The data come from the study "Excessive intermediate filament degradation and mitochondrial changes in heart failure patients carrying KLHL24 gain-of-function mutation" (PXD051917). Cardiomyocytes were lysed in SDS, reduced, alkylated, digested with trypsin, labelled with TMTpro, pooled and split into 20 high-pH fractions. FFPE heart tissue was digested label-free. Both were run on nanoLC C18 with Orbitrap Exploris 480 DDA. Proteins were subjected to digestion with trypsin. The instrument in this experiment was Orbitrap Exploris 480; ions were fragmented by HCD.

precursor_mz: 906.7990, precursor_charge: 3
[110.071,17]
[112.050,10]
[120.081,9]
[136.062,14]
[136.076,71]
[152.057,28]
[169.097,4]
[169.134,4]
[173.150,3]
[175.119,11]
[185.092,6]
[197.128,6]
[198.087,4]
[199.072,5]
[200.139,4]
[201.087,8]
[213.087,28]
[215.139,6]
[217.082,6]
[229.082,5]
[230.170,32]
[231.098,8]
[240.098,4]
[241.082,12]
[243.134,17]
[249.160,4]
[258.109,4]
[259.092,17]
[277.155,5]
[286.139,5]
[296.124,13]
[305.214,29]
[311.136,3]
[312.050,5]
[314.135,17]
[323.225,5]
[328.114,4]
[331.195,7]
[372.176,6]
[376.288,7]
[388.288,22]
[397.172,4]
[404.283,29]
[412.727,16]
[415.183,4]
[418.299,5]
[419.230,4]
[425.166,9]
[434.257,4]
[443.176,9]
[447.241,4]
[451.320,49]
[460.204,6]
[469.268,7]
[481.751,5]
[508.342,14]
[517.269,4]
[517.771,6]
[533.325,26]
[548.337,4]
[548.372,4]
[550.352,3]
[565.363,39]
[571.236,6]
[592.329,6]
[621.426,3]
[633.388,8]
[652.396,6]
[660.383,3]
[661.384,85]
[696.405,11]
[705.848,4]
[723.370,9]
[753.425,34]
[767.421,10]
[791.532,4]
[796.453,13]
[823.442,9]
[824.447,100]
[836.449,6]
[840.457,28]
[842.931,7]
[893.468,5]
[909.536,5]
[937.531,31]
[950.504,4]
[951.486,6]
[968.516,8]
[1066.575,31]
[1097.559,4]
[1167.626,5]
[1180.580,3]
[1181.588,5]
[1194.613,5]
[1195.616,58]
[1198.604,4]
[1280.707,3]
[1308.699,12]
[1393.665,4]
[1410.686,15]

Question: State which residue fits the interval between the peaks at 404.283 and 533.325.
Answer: The match is glutamate (E): gap 129.042, residue mass 129.043.

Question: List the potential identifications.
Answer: (tmtpro)-VEQYLEELPDTEQSGMNK(tmtpro)
ID confidence: near certain

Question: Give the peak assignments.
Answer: 824.447 (b4); 661.384 (b3); 136.076 (Imm-Y); 1195.616 (b7); 451.320 (y1); 565.363 (y2); 753.425 (y4); 937.531 (b5); 1066.575 (b6); 305.214 (tag ion); 404.283 (b1); 840.457 (y5); 213.087 (internal PD); 533.325 (b2); 259.092 (internal EE); 314.135 (internal PDT); 243.134 (internal LE); 1410.686 (y10); 296.124 (internal PDT-H2O); 796.453 (a4); 1308.699 (b8); 241.082 (internal EE-H2O); 696.405 (y3); 443.176 (internal PDTE); 633.388 (a3); 231.098 (internal TE); 968.516 (y6); 376.288 (a1); 215.139 (internal LE-CO); 951.486 (y6-NH3); 571.236 (internal PDTEQ); 185.092 (internal PD-CO); 217.082 (internal DT); 372.176 (internal LEE); 1167.626 (a7); 909.536 (a5); 1181.588 (y8-NH3); 199.072 (internal DT-H2O); 277.155 (internal YL); 548.337 (y2-NH3); 1097.559 (y7); 258.109 (internal EQ); 249.160 (internal YL-CO); 1393.665 (y10-NH3); 950.504 (y6-H2O); 1198.604 (y8); 240.098 (internal EQ-H2O); 705.848 (y10^2); 1280.707 (a8)

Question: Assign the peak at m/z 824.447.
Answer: Identity of m/z 824.447: b4 - the first 4 residues (VEQY), charge 1+.

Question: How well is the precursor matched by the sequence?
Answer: Taking 906.7978 as the calculated m/z, the error equals +1.3 ppm.

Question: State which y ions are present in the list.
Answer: y1, y2, y3, y4, y5, y6, y7, y8 and y10.

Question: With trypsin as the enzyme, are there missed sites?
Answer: Zero.